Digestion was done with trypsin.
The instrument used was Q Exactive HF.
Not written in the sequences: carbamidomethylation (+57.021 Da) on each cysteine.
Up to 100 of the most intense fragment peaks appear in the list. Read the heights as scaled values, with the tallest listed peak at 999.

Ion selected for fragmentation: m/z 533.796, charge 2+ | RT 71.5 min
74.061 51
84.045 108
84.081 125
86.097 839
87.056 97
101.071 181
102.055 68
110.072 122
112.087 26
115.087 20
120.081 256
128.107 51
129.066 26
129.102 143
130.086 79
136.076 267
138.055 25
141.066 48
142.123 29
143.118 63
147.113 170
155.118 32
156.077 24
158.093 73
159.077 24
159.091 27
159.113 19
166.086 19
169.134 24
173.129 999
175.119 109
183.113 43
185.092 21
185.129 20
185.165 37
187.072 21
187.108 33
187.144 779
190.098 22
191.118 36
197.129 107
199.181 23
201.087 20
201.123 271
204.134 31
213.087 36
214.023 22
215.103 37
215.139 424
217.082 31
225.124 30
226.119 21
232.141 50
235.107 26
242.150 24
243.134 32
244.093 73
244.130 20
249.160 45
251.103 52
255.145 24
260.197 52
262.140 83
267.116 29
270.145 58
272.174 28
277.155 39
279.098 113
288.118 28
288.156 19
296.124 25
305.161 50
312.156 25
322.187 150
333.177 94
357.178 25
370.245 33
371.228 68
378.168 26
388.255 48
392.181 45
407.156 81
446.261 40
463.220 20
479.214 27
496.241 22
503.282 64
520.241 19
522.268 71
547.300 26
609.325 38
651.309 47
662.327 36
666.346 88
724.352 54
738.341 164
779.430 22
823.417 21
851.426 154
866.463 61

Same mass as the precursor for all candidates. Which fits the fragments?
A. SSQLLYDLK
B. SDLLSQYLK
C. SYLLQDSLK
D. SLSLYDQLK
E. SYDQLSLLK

Selected: D, SLSLYDQLK.

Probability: 90%
Fragment matches:
imm. Q-NH3: 84.045
imm. K-NH3: 84.081
imm. L/I: 86.097
imm. Q: 101.071
y1-H2O: 129.102
y1-NH3: 130.086
imm. Y: 136.076
y1: 147.113
a2: 173.129
b2-H2O: 183.113
b2: 201.123
y2: 260.197
b3-H2O: 270.145
b3: 288.156
internal DQL: 357.178
y3-H2O: 370.245
y3-NH3: 371.228
y3: 388.255
internal LYD: 392.181
internal YDQ: 407.156
internal SLYD: 479.214
y4: 503.282
internal LYDQ: 520.241
y5: 666.346
y6: 779.430
y7: 866.463
Probable co-eluting peptide: TLLSEAEFR [z=2] - y1 175.119, b2 215.139, y2 322.187, y4 522.268, y5 651.309, y6 738.341, y7 851.426